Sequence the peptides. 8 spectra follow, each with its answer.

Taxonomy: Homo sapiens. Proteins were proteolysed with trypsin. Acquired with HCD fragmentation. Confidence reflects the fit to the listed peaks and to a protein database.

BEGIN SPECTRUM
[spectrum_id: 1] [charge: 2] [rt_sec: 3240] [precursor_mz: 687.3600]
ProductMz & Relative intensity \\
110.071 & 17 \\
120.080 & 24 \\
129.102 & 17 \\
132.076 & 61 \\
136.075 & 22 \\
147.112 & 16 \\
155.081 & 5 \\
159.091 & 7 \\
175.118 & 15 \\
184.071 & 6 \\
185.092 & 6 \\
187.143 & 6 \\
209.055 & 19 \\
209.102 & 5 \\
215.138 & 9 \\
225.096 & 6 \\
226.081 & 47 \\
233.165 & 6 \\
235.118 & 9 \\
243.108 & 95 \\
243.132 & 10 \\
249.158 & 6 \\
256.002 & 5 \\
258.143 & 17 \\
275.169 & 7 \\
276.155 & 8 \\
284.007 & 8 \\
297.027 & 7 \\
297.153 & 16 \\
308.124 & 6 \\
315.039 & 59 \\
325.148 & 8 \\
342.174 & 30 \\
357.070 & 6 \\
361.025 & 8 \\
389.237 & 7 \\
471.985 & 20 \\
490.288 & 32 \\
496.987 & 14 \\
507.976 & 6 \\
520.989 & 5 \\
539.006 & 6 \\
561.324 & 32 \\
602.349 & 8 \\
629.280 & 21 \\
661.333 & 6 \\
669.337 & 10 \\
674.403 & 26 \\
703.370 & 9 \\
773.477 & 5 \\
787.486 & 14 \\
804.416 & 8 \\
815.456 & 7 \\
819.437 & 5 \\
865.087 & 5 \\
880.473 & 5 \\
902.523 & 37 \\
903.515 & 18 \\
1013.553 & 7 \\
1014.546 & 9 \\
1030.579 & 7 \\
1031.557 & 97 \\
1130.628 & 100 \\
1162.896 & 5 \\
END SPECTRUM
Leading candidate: NQVEDLLATLEK selected as M+1
ID confidence: 90%
Annotated peaks:
- 147.112: y1
- 276.155: y2
- 389.237: y3
- 490.288: y4
- 561.324: y5
- 674.403: y6
- 787.486: y7
- 902.523: y8
- 1031.557: y9
- 1130.628: y10
- 243.108: b2
- 342.174: b3
- 129.102: y1-H2O
- 258.143: y2-H2O
- 1013.553: y9-H2O
- 1014.546: y9-NH3
- 225.096: b2-H2O
- 226.081: b2-NH3
- 325.148: b3-NH3
- 187.143: internal TL-CO
- 215.138: internal TL
- 243.132: internal LE

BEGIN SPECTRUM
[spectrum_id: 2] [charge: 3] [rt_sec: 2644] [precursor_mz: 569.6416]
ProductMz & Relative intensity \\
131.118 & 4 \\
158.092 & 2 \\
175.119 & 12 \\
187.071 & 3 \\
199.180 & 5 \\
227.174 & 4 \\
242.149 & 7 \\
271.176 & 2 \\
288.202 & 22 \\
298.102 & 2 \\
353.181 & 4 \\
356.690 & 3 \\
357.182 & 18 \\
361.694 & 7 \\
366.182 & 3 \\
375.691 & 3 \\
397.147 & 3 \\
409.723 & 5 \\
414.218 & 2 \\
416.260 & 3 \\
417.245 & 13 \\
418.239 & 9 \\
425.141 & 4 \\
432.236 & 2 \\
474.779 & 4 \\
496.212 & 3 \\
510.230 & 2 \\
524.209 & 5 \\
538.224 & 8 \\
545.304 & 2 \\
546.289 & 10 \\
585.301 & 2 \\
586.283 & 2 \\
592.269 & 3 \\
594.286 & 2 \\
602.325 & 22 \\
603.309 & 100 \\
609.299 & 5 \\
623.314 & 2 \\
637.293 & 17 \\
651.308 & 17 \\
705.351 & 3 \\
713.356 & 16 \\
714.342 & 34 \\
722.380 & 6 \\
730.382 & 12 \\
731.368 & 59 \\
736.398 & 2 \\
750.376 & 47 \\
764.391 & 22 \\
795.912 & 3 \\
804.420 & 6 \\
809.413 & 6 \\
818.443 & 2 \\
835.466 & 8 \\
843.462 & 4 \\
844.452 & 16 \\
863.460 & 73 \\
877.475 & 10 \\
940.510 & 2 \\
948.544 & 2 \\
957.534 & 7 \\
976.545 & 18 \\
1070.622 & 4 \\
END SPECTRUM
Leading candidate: VGDDHLLLLQGEQ(deam)LR
ID confidence: 99%
Annotated peaks:
- 175.119: y1
- 288.202: y2
- 417.245: y3
- 546.289: y4
- 603.309: y5
- 731.368: y6
- 844.452: y7
- 957.534: y8
- 1070.622: y9
- 804.420: y14^2
- 524.209: b5
- 637.293: b6
- 750.376: b7
- 375.691: b7^2
- 863.460: b8
- 432.236: b8^2
- 976.545: b9
- 158.092: y1-NH3
- 271.176: y2-NH3
- 585.301: y5-H2O
- 586.283: y5-NH3
- 713.356: y6-H2O
- 714.342: y6-NH3
- 357.182: y6-H2O^2
- 414.218: y7-NH3^2
- 940.510: y8-NH3
- 795.912: y14-NH3^2
- 496.212: a5
- 609.299: a6
- 722.380: a7
- 835.466: a8
- 948.544: a9
- 187.071: internal GE
- 199.180: internal LL-CO
- 227.174: internal LL
- 242.149: internal LQ
- 425.141: internal GDDH

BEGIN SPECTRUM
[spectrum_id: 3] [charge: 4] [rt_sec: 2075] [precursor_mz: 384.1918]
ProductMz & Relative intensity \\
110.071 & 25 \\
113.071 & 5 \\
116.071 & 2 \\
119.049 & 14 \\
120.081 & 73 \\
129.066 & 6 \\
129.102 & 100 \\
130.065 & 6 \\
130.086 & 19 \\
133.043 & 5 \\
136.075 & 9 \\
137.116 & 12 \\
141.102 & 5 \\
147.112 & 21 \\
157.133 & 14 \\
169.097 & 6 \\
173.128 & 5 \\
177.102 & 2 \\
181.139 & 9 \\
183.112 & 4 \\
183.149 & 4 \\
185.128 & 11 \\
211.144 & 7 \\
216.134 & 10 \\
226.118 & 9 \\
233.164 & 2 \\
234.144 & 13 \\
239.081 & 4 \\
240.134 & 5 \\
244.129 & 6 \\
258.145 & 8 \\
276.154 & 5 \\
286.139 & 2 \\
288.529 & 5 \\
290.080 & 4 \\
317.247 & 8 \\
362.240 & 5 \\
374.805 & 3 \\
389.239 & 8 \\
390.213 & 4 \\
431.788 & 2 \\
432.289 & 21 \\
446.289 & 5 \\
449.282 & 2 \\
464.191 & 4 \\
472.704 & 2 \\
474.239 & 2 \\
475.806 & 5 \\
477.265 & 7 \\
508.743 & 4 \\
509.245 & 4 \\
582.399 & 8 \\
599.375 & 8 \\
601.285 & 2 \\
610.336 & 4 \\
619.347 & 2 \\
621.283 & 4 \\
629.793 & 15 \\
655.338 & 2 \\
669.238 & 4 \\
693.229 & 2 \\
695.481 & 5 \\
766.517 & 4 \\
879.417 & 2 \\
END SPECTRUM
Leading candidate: KFGGQHC(cam)EIDKSK
ID confidence: 99%
Annotated peaks:
- 147.112: y1
- 234.144: y2
- 362.240: y3
- 477.265: y4
- 879.417: y7
- 508.743: y8^2
- 601.285: y10^2
- 629.793: y11^2
- 390.213: b4
- 472.704: b8^2
- 129.102: y1-H2O
- 130.086: y1-NH3
- 216.134: y2-H2O
- 621.283: y11-NH3^2
- 464.191: b8-NH3^2
- 110.071: immonium H
- 120.081: immonium F
- 133.043: immonium C(cam)
- 509.245: y8^2 M+1

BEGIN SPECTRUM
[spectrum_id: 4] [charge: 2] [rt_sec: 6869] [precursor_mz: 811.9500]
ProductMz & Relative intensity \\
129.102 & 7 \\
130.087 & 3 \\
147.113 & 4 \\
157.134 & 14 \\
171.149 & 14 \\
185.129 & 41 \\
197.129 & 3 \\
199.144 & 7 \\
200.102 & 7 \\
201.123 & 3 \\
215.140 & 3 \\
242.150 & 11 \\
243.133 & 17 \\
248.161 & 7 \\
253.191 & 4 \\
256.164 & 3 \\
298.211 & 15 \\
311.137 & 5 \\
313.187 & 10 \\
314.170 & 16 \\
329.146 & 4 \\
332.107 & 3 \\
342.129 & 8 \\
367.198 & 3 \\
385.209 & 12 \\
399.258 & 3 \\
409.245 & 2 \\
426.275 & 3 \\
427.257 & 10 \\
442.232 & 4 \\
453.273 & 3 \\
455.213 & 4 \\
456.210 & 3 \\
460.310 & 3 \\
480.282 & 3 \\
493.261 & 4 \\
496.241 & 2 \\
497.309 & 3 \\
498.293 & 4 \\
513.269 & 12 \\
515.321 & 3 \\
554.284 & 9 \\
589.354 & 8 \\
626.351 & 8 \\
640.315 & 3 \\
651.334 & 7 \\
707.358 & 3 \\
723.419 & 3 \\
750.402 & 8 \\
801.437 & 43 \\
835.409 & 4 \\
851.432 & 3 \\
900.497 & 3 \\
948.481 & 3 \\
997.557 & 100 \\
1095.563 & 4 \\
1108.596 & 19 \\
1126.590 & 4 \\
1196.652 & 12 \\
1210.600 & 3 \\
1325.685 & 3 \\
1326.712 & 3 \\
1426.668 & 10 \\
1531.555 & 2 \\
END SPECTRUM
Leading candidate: LALQ(deam)AQPVPDELVTK
ID confidence: 98%
Annotated peaks:
- 147.113: y1
- 248.161: y2
- 460.310: y4
- 589.354: y5
- 801.437: y7
- 900.497: y8
- 997.557: y9
- 1196.652: y11
- 1325.685: y12
- 185.129: b2
- 298.211: b3
- 427.257: b4
- 498.293: b5
- 626.351: b6
- 129.102: y1-H2O
- 130.087: y1-NH3
- 1108.596: y10-NH3
- 409.245: b4-H2O
- 480.282: b5-H2O
- 157.134: a2
- 399.258: a4
- 197.129: internal PV
- 200.102: internal AQ
- 201.123: internal VT
- 215.140: internal LQ(deam)-CO
- 243.133: internal LQ(deam)
- 314.170: internal ALQ(deam)
- 329.146: internal Q(deam)AQ
- 342.129: internal PDE
- 385.209: internal ALQ(deam)A
- 442.232: internal LQ(deam)AQ
- 455.213: internal PDEL
- 554.284: internal PDELV
- 651.334: internal PVPDEL

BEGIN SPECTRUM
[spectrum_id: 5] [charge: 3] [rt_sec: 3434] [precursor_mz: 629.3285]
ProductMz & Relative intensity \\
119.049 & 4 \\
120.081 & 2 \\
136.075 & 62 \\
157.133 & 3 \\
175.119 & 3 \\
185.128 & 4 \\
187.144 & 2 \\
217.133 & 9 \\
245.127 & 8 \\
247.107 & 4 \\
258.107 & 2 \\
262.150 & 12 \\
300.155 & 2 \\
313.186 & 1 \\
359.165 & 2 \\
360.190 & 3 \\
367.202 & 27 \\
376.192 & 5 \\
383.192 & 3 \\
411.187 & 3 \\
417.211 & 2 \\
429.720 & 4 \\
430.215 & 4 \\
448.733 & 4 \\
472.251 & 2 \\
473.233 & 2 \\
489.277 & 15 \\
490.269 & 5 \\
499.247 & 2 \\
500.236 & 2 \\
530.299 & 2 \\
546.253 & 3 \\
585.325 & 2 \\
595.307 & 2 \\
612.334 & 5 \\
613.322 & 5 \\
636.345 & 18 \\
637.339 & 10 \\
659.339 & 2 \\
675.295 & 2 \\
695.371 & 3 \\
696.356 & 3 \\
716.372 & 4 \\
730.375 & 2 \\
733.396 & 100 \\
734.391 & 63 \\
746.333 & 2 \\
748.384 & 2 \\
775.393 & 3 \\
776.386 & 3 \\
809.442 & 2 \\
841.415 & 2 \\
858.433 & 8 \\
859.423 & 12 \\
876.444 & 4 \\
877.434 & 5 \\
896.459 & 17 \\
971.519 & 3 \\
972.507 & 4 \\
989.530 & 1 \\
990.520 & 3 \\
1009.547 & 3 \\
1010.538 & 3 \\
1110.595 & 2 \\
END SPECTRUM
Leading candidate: LAQEGIYTLYPFINSR selected as M+1
ID confidence: 90%
Annotated peaks:
- 175.119: y1
- 262.150: y2
- 376.192: y3
- 489.277: y4
- 636.345: y5
- 733.396: y6
- 367.202: y6^2
- 896.459: y7
- 448.733: y7^2
- 1009.547: y8
- 1110.595: y9
- 185.128: b2
- 313.186: b3
- 499.247: b5
- 612.334: b6
- 775.393: b7
- 876.444: b8
- 989.530: b9
- 359.165: y3-NH3
- 472.251: y4-NH3
- 716.372: y6-NH3
- 595.307: b6-NH3
- 858.433: b8-H2O
- 859.423: b8-NH3
- 971.519: b9-H2O
- 972.507: b9-NH3
- 157.133: a2
- 217.133: internal PF-CO
- 245.127: internal PF
- 258.107: internal QE
- 300.155: internal EGI
- 120.081: immonium F
- 136.075: immonium Y

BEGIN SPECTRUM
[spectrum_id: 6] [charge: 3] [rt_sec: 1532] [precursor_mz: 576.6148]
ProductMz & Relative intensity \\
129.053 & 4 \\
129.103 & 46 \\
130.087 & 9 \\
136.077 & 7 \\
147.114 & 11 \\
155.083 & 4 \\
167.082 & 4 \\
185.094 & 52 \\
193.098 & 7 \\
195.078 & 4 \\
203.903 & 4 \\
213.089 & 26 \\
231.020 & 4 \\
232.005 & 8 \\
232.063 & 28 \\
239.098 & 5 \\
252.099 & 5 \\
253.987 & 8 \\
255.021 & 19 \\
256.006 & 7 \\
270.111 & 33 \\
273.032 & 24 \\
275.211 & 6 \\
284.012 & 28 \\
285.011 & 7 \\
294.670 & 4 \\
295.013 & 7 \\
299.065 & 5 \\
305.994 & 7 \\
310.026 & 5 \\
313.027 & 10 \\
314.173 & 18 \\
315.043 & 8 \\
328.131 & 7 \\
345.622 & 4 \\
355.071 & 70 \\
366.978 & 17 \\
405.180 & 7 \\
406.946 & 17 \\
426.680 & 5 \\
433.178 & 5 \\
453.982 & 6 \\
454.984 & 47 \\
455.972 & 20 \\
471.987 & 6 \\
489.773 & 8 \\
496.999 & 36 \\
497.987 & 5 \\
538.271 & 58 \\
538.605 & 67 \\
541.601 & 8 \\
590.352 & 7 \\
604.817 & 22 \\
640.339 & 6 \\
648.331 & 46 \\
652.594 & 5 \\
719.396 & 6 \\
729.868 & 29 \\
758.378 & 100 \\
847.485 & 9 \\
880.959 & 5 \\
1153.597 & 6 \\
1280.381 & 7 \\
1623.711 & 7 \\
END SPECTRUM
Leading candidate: DPGYSTEMKEESVKK
ID confidence: 99%
Annotated peaks:
- 147.114: y1
- 275.211: y2
- 590.352: y5
- 719.396: y6
- 847.485: y7
- 489.773: y8^2
- 604.817: y10^2
- 648.331: y11^2
- 729.868: y12^2
- 758.378: y13^2
- 538.271: y14^3
- 213.089: b2
- 270.111: b3
- 433.178: b4
- 129.103: y1-H2O
- 130.087: y1-NH3
- 195.078: b2-H2O
- 252.099: b3-H2O
- 185.094: a2
- 405.180: a4
- 136.077: immonium Y
- 538.605: y14^3 M+1

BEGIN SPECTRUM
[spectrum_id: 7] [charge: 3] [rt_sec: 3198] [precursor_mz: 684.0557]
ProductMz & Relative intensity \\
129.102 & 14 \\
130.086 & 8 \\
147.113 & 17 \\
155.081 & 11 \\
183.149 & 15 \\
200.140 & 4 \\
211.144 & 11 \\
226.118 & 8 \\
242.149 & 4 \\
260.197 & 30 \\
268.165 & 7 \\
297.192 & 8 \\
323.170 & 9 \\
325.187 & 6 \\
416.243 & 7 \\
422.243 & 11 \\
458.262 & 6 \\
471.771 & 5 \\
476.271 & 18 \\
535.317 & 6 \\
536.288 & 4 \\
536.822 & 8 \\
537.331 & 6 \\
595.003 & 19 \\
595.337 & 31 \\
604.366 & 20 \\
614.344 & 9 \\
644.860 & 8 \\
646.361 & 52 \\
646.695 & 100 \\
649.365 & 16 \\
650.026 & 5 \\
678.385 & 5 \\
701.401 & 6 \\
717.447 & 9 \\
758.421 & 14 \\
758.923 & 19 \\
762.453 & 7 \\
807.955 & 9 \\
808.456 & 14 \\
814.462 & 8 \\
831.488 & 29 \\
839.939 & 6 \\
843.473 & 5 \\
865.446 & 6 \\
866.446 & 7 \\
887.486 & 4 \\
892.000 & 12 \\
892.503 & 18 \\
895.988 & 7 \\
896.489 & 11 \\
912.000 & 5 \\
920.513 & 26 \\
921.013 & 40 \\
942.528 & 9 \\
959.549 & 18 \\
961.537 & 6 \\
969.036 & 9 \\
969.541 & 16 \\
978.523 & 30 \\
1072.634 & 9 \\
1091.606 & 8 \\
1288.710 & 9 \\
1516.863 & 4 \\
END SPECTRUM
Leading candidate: LPGPAVNLSEIQNIKSELK
ID confidence: 99%
Annotated peaks:
- 147.113: y1
- 260.197: y2
- 476.271: y4
- 604.366: y5
- 717.447: y6
- 831.488: y7
- 959.549: y8
- 1072.634: y9
- 536.822: y9^2
- 1288.710: y11
- 644.860: y11^2
- 701.401: y12^2
- 758.421: y13^2
- 807.955: y14^2
- 843.473: y15^2
- 892.000: y16^2
- 595.003: y16^3
- 920.513: y17^2
- 969.036: y18^2
- 646.361: y18^3
- 211.144: b2
- 268.165: b3
- 535.317: b6
- 649.365: b7
- 762.453: b8
- 978.523: b10
- 1091.606: b11
- 895.988: b17^2
- 129.102: y1-H2O
- 130.086: y1-NH3
- 458.262: y4-H2O
- 814.462: y7-NH3
- 942.528: y8-NH3
- 912.000: y17-NH3^2
- 183.149: a2
- 678.385: prec-NH3^3
- 155.081: internal PG
- 226.118: internal GPA
- 242.149: internal IQ
- 323.170: internal PGPA
- 325.187: internal GPAV
- 595.337: y16^3 M+1
- 646.695: y18^3 M+1
- 758.923: y13^2 M+1
- 808.456: y14^2 M+1
- 892.503: y16^2 M+1
- 896.489: b17^2 M+1
- 921.013: y17^2 M+1
- 969.541: y18^2 M+1

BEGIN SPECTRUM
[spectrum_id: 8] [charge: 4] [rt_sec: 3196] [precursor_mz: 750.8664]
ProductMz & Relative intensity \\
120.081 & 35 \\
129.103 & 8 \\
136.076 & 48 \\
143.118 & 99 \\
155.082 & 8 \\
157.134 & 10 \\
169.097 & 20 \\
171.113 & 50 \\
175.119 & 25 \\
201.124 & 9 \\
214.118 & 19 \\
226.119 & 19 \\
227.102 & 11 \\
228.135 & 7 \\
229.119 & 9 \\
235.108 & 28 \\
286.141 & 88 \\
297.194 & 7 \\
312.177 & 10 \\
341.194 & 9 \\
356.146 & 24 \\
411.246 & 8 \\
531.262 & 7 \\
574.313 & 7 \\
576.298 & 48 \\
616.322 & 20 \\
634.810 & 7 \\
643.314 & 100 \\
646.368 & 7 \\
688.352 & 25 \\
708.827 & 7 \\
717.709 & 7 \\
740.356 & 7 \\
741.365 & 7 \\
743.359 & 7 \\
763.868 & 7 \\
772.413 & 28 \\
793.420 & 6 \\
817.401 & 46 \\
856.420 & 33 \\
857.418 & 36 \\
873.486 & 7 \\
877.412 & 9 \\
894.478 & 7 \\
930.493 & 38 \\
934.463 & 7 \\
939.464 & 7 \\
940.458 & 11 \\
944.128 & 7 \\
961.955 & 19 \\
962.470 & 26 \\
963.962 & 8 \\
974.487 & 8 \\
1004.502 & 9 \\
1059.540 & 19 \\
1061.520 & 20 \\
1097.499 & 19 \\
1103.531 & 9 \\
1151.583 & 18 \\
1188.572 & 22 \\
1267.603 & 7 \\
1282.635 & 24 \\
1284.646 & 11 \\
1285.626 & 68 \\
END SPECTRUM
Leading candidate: GLDFPAIQHVINYDMPEEIENYVHR selected as M+1
ID confidence: 85%
Annotated peaks:
- 175.119: y1
- 312.177: y2
- 411.246: y3
- 574.313: y4
- 688.352: y5
- 817.401: y6
- 930.493: y7
- 1059.540: y8
- 1188.572: y9
- 1285.626: y10
- 643.314: y10^2
- 708.827: y11^2
- 856.420: y21^3
- 171.113: b2
- 286.141: b3
- 1267.603: y10-H2O
- 634.810: y10-NH3^2
- 962.470: b9-NH3
- 961.955: b17-H2O^2
- 143.118: a2
- 169.097: internal PA
- 201.124: internal LD-CO
- 227.102: internal PE
- 228.135: internal IN
- 229.119: internal LD
- 356.146: internal PEE
- 646.368: internal PAIQHV
- 120.081: immonium F
- 136.076: immonium Y